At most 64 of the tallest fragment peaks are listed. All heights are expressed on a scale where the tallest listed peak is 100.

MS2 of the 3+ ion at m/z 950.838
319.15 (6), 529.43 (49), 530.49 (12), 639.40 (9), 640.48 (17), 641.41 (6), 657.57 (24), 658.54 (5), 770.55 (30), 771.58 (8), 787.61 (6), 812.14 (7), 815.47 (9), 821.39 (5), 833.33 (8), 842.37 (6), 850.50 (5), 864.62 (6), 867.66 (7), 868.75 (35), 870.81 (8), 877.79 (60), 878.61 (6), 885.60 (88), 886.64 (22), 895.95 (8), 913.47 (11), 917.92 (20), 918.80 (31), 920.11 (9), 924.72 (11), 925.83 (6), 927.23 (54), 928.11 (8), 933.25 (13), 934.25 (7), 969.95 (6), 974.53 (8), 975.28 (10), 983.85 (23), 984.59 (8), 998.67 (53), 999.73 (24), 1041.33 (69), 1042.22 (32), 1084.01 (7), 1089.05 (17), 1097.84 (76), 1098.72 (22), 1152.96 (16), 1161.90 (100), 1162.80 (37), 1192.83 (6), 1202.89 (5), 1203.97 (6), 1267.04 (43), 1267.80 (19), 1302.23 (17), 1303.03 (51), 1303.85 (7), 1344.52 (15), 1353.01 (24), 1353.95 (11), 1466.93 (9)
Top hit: LEIITPDKYETYSEAVLDIQPIATK (99%)
Mods: none
Chemical formula: C130H208N28O43
Calculated mass: 2849.4950 Da
Matched intensity: 65%
Bonds covered: 12 of 24
From protein: D-proline reductase (Dithiol) proprotein PrdA (prdA, A0A9P3YR60)
Protein positions: 222-246
Taxon: Clostridioides difficile
Residues whose order the peaks leave open: E2-E10, T11-Y12, S13-A15, P21-I22
Assignments: 319.15 y3, 529.43 y5, 530.49 y5 13C, 639.40 y6-H2O or a6, 640.48 y6-NH3 or y12-H2O^2+, 657.57 y6, 658.54 y6 13C, 770.55 y7, 771.58 y7 13C, 867.66 y8-H2O, 877.79 b15^2+, 885.60 y8, 886.64 y8 13C, 913.47 y24^3+, 927.23 b16^2+, 974.53 b17-H2O^2+, 983.85 b17^2+, 998.67 y9, 999.73 y9 13C, 1041.33 b18^2+, 1097.84 b19^2+ or y10, 1152.96 b20-H2O^2+, 1161.90 b20^2+, 1202.89 b10, 1267.04 b22^2+, 1302.23 b23^2+, 1353.01 b24^2+, 1466.93 b12

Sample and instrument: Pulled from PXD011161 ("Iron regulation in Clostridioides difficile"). Source organism: Clostridioides difficile 050-P50-2011. Recorded for this sample: material: cells (cytoplasmic proteome); genotype: wild type; treatment: high iron; dose: 15 µM iron; time: exponential growth phase; medium: Clostridium difficile minimal medium (CDMM). The protease here was trypsin. Fragmentation by CID; spectra measured on LTQ Orbitrap Elite. Fragment tolerance: 0.5 m/z.